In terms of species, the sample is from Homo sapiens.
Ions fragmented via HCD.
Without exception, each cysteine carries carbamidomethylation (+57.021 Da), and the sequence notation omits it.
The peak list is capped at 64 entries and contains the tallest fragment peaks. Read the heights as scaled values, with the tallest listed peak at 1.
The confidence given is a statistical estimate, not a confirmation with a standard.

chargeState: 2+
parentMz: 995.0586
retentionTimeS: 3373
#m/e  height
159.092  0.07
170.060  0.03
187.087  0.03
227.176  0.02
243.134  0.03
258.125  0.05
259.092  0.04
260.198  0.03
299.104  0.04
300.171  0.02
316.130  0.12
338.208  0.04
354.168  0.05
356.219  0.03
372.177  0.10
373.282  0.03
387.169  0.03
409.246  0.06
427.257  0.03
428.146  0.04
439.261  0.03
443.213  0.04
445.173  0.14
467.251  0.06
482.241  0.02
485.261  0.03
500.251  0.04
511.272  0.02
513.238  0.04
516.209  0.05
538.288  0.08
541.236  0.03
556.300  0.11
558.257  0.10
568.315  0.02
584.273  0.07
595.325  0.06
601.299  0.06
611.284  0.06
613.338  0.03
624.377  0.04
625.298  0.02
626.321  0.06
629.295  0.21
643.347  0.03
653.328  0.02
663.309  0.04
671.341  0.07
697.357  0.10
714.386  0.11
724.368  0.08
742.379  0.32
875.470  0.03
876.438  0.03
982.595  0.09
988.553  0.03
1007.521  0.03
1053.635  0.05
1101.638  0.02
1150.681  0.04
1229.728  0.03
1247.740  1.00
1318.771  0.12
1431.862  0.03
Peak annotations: 260.198 y(2), 373.282 y(3), 982.595 y(9), 1053.635 y(10), 1150.681 y(11), 1247.740 y(12), 624.377 y(12)++, 1318.771 y(13), 1431.862 y(14), 316.130 b(2), 445.173 b(3), 558.257 b(4), 671.341 b(5), 742.379 b(6), 1007.521 b(9), 1229.728 y(12)-H2O, 653.328 b(5)-H2O, 724.368 b(6)-H2O, 643.347 a(5), 714.386 a(6), 227.176 LL internal, 243.134 EL internal, 259.092 EE internal, 338.208 ELL-H2O internal, 354.168 EEL-H2O internal, 356.219 ELL internal, 372.177 EEL internal, 427.257 ELLA internal, 485.261 EELL internal, 159.092 imm. W
Peptide candidates:
* WEELLAPPAPGQDLVILK, almost certain
Chemical formula: C94H149N21O26; Calculated monoisotopic mass: 1988.0983 Da; Matched intensity: 64%; Backbone bonds with an ion: 10 of 17; Source protein: ATPase PAAT (PAAT, Q9H8K7); Location: 45-62; Order not fixed by the main ion series: W1-E2, P10-V15, L17-K18